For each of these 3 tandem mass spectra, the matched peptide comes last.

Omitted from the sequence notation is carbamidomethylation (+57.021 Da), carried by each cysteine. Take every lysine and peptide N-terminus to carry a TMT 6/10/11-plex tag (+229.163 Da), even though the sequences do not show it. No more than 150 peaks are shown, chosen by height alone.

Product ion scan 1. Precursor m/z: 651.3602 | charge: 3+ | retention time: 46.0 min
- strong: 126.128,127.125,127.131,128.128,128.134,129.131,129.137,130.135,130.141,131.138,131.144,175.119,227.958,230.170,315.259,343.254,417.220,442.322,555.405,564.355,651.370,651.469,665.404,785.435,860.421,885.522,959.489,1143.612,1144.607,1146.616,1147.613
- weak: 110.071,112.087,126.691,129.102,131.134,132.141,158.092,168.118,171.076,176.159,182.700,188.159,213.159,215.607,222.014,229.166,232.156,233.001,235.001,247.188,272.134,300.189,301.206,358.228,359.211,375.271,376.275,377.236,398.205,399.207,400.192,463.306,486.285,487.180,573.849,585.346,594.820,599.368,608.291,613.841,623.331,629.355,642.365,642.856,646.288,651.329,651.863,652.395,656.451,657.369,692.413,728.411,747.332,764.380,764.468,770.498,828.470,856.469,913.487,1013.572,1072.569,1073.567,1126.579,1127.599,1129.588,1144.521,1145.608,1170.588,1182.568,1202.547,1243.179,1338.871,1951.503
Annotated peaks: 376.28 (y1), 463.31 (y2), 232.16 (y2^2+), 564.36 (y3), 665.40 (y4), 764.47 (y5), 358.23 (b1), 486.29 (b2), 599.37 (b3), 728.41 (b4), 785.44 (b5), 856.47 (b6), 913.49 (b7), 1170.59 (b10-18), 828.47 (a6), 230.17 (intact tag), 126.13 (reporter ion), 127.13 (reporter ion), 127.13 (reporter ion), 128.13 (reporter ion), 128.13 (reporter ion), 129.13 (reporter ion), 129.14 (reporter ion), 130.14 (reporter ion), 130.14 (reporter ion), 131.13 (reporter ion), 131.14 (reporter ion), 131.14 (reporter ion), 132.14 (reporter ion iso1)
Call: QQLEGAGTSSVTTSK
Confidence in the match: high
Organism: Drosophila melanogaster
Stretches of unproven order: T8-S10

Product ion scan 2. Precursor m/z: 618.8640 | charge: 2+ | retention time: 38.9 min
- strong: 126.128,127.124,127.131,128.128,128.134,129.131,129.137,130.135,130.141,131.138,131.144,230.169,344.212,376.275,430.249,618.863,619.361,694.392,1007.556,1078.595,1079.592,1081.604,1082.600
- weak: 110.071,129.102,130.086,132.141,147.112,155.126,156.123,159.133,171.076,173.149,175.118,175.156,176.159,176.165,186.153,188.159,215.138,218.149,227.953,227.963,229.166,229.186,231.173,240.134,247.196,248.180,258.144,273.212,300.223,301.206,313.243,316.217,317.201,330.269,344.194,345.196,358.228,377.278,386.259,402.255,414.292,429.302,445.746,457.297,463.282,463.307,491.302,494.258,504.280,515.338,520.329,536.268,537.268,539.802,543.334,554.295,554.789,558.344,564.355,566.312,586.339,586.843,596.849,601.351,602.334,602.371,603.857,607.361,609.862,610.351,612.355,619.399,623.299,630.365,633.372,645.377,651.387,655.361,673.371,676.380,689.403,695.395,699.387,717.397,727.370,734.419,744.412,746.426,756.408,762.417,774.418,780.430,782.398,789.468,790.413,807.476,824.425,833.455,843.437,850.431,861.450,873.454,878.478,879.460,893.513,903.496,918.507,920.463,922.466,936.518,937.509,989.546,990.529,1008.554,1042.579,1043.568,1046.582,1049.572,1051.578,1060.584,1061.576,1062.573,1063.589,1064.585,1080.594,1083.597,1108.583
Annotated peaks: 376.28 (y1), 463.31 (y2), 520.33 (y3), 607.36 (y4), 694.39 (y5), 807.48 (y6), 936.52 (y7), 301.21 (b1), 430.25 (b2), 543.33 (b3), 630.37 (b4), 717.40 (b5), 774.42 (b6), 861.45 (b7), 676.38 (y5-18), 789.47 (y6-18), 918.51 (y7-18), 612.36 (b4-18), 699.39 (b5-18), 756.41 (b6-18), 843.44 (b7-18), 273.21 (a1), 402.26 (a2), 515.34 (a3), 602.37 (a4), 689.40 (a5), 746.43 (a6), 833.46 (a7), 609.86 (p-18^2+), 610.35 (p-17^2+), 618.86 (p^2+), 230.17 (intact tag), 126.13 (reporter ion), 127.12 (reporter ion), 127.13 (reporter ion), 128.13 (reporter ion), 128.13 (reporter ion), 129.13 (reporter ion), 129.14 (reporter ion), 130.14 (reporter ion), 130.14 (reporter ion), 131.14 (reporter ion), 131.14 (reporter ion), 132.14 (reporter ion iso1), 231.17 (intact tag iso1), 377.28 (y1 iso1), 619.36 (p^2+ iso1), 695.40 (y5 iso1)
Call: AEISSGSK
Confidence in the match: high
Organism: Drosophila melanogaster
Stretches of unproven order: none

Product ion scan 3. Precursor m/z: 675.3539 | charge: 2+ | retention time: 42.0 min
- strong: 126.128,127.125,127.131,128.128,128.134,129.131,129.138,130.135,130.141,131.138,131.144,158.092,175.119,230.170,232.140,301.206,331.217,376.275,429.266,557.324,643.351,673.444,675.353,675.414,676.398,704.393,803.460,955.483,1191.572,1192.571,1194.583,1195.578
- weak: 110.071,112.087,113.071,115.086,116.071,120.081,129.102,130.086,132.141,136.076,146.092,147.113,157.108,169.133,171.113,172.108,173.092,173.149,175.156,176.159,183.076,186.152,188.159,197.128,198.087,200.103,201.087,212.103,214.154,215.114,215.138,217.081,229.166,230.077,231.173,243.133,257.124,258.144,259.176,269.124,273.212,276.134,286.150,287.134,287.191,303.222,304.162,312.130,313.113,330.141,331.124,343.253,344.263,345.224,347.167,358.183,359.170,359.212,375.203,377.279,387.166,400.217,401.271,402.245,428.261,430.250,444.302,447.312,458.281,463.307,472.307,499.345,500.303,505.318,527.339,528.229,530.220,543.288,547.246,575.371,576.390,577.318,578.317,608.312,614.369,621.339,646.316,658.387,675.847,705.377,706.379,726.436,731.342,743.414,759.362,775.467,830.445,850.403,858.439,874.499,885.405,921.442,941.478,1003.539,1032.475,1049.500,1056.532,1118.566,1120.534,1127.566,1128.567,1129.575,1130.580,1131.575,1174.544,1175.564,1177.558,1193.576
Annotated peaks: 175.12 (y1), 232.14 (y2), 347.17 (y3), 547.25 (y5), 646.32 (y6), 850.40 (y8), 921.44 (y9), 1049.50 (y10), 301.21 (b1), 429.27 (b2), 500.30 (b3), 557.32 (b4), 704.39 (b5), 803.46 (b6), 874.50 (b7), 1003.54 (b8), 1118.57 (b9), 157.11 (y1-18), 158.09 (y1-17), 215.11 (y2-17), 330.14 (y3-17), 530.22 (y5-17), 1032.48 (y10-17), 273.21 (a1), 401.27 (a2), 472.31 (a3), 676.40 (a5), 775.47 (a6), 675.35 (p^2+), 171.11 (int VA), 172.11 (int QA-28), 173.09 (int AE-28), 183.08 (int AE-18), 200.10 (int QA), 201.09 (int AE), 257.12 (int QAG), 276.13 (int AGF), 375.20 (int AGFV), 112.09 (imm. R-17), 120.08 (imm. F), 230.17 (intact tag), 126.13 (reporter ion), 127.13 (reporter ion), 127.13 (reporter ion), 128.13 (reporter ion), 128.13 (reporter ion), 129.13 (reporter ion), 129.14 (reporter ion), 130.14 (reporter ion), 130.14 (reporter ion), 131.14 (reporter ion), 131.14 (reporter ion), 132.14 (reporter ion iso1), 231.17 (intact tag iso1)
Call: AQAGFVAEDGR
Confidence in the match: high
Organism: Drosophila melanogaster
Stretches of unproven order: none

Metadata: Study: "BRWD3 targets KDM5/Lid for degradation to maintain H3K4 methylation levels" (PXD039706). The sample derives from Drosophila melanogaster. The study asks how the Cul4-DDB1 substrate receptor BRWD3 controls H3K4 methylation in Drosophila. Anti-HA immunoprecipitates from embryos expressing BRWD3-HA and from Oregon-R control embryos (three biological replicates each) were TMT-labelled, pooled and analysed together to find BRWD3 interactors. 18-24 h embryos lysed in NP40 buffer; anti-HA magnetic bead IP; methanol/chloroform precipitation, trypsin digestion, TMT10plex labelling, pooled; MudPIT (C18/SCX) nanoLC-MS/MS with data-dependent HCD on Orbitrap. Experimental condition: material: embryos; time: 18-24 h after egg laying; extract: anti-HA immunoprecipitation; mixed conditions: BRWD3-HA IP and Oregon-R control IP, 3 replicates each. Cleaved with trypsin. Fragmentation by HCD; spectra measured on Orbitrap Fusion.